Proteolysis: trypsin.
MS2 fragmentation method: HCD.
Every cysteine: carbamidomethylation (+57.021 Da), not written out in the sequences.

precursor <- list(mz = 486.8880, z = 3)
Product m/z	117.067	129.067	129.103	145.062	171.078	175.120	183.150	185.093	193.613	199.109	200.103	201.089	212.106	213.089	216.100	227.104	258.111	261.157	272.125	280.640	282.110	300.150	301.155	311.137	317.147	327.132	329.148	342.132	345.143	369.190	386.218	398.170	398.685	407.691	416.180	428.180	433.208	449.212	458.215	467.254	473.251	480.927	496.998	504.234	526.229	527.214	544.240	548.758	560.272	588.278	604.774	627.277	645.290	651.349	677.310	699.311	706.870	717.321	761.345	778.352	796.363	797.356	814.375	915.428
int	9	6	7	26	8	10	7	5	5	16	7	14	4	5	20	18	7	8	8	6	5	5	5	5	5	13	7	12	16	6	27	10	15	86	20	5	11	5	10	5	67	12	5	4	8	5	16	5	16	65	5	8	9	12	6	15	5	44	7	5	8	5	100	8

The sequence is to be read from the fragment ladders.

Neutral precursor mass: 1457.642 Da, from m/z 486.8880 at charge 3+.

The y series is read from the C-terminus and starts from water plus a proton (19.018):
y1 175.120: +156.102 = R
y3 386.218: +211.098 = possibly N + P
y4 473.251: +87.033 = S
y5 588.278: +115.027 = D
y6 717.321: +129.043 = E
y7 814.375: +97.054 = P
y8 915.428: +101.053 = T
Between the last y ion and the whole peptide (MH+): 543.22 = residues not identified by this step

Stepping through the b ions from the N-terminus, beginning from a proton (1.007):
b2 145.062: +144.055 = possibly G + S
b3 216.100: +71.038 = A
b4 345.143: +129.043 = E
b5 416.180: +71.037 = A
b6 544.240: +128.060 = Q
b7 645.290: +101.050 = T

These singly charged ions give only part of the sequence: [gap 144.055]AEAQTPEDS[gap 211.098]R.

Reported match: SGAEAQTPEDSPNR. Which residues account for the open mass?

The gap of 144.055 is SG, calculated 144.053.
The gap of 211.098 is PN, calculated 211.096.
Total: 1457.638 Da calculated, 1457.642 Da from the precursor.

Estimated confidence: high, 99%
Fragment annotation:
y7+ 814.375
y7++ 407.691
y4+ 473.251
y5+ 588.278
y6+ 717.321
y3+ 386.218
b2+ 145.062
b3+ 216.100
b5+ 416.180
internal-PE 227.104
internal-TP 199.109
b6+ 544.240
b4+ 345.143
y6-H2O+ 699.311
y7-H2O++ 398.685
internal-AE 201.089
b4-H2O+ 327.132
internal-PED 342.132
y1+ 175.120
y8++ 458.215
b5-H2O+ 398.170
b7+ 645.290
a2+ 117.067
b6-H2O+ 526.229
b7-H2O+ 627.277
y7-H2O+ 796.363
internal-AEA 272.125
y8+ 915.428
internal-GAE 258.111
internal-EAQ 329.148
internal-AQ 200.103
y13-H2O++ 677.310
internal-GA 129.067
y3-NH3+ 369.190
y7-NH3+ 797.356
internal-AQT 301.155
y8-H2O++ 449.212
y3++ 193.613
y10-H2O++ 548.758
internal-EAQ-H2O 311.137
internal-SP 185.093
b6-NH3+ 527.214
a4+ 317.147
internal-PN 212.106